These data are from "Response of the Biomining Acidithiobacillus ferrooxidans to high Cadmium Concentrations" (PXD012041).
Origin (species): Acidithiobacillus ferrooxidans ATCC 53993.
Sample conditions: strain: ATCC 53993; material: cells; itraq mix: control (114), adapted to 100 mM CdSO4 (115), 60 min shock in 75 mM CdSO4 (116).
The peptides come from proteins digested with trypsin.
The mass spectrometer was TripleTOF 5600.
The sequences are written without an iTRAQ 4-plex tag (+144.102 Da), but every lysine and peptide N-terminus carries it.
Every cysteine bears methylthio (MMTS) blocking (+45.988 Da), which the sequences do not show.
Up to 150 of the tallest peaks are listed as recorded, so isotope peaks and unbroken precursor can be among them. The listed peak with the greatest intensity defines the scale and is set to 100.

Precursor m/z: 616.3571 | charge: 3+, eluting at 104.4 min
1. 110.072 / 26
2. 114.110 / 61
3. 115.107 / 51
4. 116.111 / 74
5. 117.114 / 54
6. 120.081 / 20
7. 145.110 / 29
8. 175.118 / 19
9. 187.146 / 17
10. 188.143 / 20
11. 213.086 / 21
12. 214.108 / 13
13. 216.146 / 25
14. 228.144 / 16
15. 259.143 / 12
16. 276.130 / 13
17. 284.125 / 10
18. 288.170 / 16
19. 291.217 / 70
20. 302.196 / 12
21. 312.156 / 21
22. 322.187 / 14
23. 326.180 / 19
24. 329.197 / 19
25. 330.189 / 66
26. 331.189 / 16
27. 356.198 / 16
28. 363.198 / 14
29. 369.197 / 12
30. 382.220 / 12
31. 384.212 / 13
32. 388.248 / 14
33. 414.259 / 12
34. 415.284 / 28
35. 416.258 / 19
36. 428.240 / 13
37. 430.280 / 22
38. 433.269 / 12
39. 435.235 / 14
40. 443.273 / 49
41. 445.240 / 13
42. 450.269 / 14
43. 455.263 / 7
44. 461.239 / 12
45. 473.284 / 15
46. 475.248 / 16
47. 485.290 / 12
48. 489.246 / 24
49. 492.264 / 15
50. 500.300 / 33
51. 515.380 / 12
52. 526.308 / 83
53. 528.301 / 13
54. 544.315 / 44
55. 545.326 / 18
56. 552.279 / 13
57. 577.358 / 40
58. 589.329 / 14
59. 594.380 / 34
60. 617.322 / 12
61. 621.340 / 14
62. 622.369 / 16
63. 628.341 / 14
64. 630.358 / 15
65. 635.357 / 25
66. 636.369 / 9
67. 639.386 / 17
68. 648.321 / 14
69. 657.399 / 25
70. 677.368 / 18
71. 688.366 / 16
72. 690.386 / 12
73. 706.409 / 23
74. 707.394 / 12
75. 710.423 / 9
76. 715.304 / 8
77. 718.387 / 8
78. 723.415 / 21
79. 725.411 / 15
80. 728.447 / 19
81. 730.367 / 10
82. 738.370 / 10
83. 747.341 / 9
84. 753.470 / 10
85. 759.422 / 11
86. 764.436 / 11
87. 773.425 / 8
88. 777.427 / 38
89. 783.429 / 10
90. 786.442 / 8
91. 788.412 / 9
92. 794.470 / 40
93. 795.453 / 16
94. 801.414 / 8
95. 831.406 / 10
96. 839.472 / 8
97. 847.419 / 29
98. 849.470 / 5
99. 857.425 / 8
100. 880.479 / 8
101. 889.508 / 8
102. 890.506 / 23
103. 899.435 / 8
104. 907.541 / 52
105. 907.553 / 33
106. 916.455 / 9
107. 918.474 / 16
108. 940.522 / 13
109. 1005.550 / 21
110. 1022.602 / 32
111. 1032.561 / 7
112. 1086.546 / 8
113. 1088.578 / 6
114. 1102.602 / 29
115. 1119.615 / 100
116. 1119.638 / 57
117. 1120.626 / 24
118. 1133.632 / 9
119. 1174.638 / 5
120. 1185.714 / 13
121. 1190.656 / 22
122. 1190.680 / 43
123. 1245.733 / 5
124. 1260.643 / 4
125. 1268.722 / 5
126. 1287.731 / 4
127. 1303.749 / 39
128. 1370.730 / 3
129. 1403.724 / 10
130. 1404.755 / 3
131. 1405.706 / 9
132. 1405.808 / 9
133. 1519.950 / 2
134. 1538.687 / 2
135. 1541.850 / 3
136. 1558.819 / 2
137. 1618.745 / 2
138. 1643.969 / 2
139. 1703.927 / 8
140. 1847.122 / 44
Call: ANLTLAPDIAEFRK [0.99]
Calculated monoisotopic mass: 1846.0556 Da; Backbone bonds with an ion: 11 of 13; From protein: LysR family transcriptional regulator (DN052_04030, A0A2W1K5L7); Order not fixed by the main ion series: P7-D8, F12-R13
Fragment matches:
291.217 → y(1) +K
594.380 → y(3) +FR
723.415 → y(4) +E
794.470 → y(5) +A
907.553 → y(6) +I
1119.638 → y(8) +PD
1190.656 → y(9) +A
1303.749 → y(10) +L
216.146 → b(1) +A
330.189 → b(2) +N
443.273 → b(3) +L
544.315 → b(4) +T
657.399 → b(5) +L
728.447 → b(6) +A
940.522 → b(8) +PD
577.358 → y(3)-NH3
706.409 → y(4)-NH3
777.427 → y(5)-NH3
890.506 → y(6)-NH3
1005.550 → y(7)-NH3
1102.602 → y(8)-NH3
526.308 → b(4)-H2O
639.386 → b(5)-H2O
710.423 → b(6)-H2O
302.196 → a(2)
415.284 → a(3)
213.086 → internal PD
284.125 → internal APD
461.239 → internal IAEF
120.081 → Imm-F
145.110 → cleaved tag
114.110 → reporter ion
115.107 → reporter ion
116.111 → reporter ion
117.114 → reporter ion